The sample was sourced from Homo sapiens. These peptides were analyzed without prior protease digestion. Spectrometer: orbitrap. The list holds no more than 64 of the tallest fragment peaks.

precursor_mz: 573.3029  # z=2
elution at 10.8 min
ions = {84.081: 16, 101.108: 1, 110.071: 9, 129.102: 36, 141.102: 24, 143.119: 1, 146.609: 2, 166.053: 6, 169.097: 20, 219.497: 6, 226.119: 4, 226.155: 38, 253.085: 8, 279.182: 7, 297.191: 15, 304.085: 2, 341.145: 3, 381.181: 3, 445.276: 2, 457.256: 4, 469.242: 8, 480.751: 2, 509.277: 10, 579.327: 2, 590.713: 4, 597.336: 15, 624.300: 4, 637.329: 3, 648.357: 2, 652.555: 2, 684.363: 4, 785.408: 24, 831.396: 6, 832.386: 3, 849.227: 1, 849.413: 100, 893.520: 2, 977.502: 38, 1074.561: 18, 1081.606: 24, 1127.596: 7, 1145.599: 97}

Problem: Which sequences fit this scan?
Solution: {"APKPQDKKSM(ox)": "99%"}

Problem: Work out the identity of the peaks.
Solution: y1 at 166.053; y2 at 253.085; y3 at 381.181; y4 at 509.277; y5 at 624.300; y7 at 849.413; y8 at 977.502; y9 at 1074.561; b2 at 169.097; b3 at 297.191; b6 at 637.329; b8 at 893.520; y4-CH4SO at 445.276; y7-H2O at 831.396; y7-NH3 at 832.386; b3-H2O at 279.182; a2 at 141.102; precursor at 1145.599; internal PQ at 226.119; internal PK at 226.155; internal PQD at 341.145; internal KPQD at 469.242; internal PQDKK at 597.336; internal PQDKKS at 684.363; imm K-NH3 at 84.081; imm K at 101.108

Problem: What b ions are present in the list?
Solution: b2, b3, b6 and b8.

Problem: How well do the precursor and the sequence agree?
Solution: The calculated m/z equals 573.3028; accordingly, the error equals +0.2 ppm.

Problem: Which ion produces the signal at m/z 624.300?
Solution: The ion observed at m/z 624.300 is y5. It represents the last 5 residues (DKKSM), charge 1+.

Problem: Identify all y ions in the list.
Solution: y1, y2, y3, y4, y5, y7, y8 and y9.